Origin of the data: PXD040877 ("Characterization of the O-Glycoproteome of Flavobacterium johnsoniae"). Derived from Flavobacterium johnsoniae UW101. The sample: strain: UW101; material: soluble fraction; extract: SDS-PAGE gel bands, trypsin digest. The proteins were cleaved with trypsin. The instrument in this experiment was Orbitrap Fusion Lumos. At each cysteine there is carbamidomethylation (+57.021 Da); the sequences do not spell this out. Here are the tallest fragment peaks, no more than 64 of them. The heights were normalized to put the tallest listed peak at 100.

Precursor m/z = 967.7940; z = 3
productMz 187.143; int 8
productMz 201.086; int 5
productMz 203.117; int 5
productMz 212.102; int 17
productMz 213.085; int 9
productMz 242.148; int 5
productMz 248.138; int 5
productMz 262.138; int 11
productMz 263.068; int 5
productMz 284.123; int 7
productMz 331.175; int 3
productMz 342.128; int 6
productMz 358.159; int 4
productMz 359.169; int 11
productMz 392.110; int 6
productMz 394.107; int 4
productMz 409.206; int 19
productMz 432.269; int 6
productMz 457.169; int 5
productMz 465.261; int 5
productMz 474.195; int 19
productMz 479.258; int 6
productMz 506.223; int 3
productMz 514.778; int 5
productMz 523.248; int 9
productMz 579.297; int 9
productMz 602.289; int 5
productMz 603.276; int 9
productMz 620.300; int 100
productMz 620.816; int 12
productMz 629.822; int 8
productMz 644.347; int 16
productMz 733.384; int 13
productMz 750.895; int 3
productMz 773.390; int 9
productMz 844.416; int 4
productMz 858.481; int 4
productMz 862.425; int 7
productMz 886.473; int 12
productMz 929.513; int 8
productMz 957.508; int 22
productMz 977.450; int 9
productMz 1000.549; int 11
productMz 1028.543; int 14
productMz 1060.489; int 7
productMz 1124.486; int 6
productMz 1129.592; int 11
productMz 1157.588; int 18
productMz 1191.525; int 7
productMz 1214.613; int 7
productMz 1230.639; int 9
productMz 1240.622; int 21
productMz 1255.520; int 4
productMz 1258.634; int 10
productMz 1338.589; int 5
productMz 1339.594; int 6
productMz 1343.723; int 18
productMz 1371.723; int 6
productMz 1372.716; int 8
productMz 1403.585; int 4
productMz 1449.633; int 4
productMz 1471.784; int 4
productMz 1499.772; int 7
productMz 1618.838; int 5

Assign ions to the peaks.
201.09 int(AE) | 212.10 int(PN) | 213.09 int(PD) | 242.15 int(IQ) | 262.14 y2 | 263.07 int(M(+15.99)D) | 342.13 int(PDE) | 358.16 int(DEL) | 359.17 int(PNF) | 392.11 int(M(+15.99)DE) | 394.11 int(MM(+15.99)D) | 409.21 y3 | 432.27 b3 | 474.20 int(PNFD) | 479.26 b8++ | 506.22 y4-NH3 | 514.78 b9++ | 523.25 y4 | 579.30 b10++ | 602.29 y5-H2O | 603.28 y5-NH3 | 620.30 y5 | 620.82 b11-H2O++ | 629.82 b11++ | 644.35 b5 | 733.38 y6 | 773.39 b6 | 844.42 y7-H2O | 858.48 a7 | 862.43 y7 | 886.47 b7 | 929.51 a8 | 957.51 b8 | 977.45 y8 | 1000.55 a9 | 1028.54 b9 | 1060.49 y9-CH4SO | 1124.49 y9 | 1129.59 a10 | 1157.59 b10 | 1191.53 y10-CH4SO | 1230.64 a11 | 1240.62 b11-H2O | 1255.52 y10 | 1258.63 b11 | 1338.59 y11-CH4SO | 1339.59 y11-CH4SO isotope | 1343.72 a12 | 1371.72 b12 | 1372.72 b12 isotope | 1471.78 a13 | 1499.77 b13

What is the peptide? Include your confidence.
FKRPDELAAETIQFMM(+15.99)DELPNFDK, 0.85 / FKRPDELAAETIQFM(+15.99)MDELPNFDK, 0.10
The peaks do not settle the modification site.

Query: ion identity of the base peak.
m/z 620.300: y5, the last 5 residues (PNFDK), charge 1+.

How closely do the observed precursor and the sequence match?
The m/z should be 967.7981 in theory, so the error is -4.2 ppm.

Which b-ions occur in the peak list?
b3, b5, b6, b7, b8, b9, b10, b11, b12 and b13.